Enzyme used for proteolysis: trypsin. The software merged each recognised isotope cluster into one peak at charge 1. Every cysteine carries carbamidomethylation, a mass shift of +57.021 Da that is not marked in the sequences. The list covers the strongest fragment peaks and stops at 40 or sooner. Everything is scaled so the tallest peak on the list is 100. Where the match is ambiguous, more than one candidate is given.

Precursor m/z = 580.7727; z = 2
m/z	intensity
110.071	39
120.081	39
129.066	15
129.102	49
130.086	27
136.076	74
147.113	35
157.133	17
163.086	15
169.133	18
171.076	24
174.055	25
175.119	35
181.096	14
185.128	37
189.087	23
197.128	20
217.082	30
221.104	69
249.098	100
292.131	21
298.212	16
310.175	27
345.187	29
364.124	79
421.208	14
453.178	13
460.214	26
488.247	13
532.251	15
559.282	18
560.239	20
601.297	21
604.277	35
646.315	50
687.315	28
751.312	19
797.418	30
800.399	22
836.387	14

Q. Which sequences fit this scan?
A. (pyro)-QHDPVYQYK
Estimated probability: 0.99

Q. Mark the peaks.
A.
ion	m/z
b(2)	249.098
b(3)	364.124
immonium Y	136.076
a(2)	221.104
y(1)-H2O	129.102
immonium H	110.071
y(1)	147.113
y(6)	797.418
y(2)	310.175
y(1)-NH3	130.086
internal-YQ	292.131
y(4)	601.297
internal-PV	197.128
internal-PV-CO	169.133
y(3)-NH3	421.208
internal-PVYQ	488.247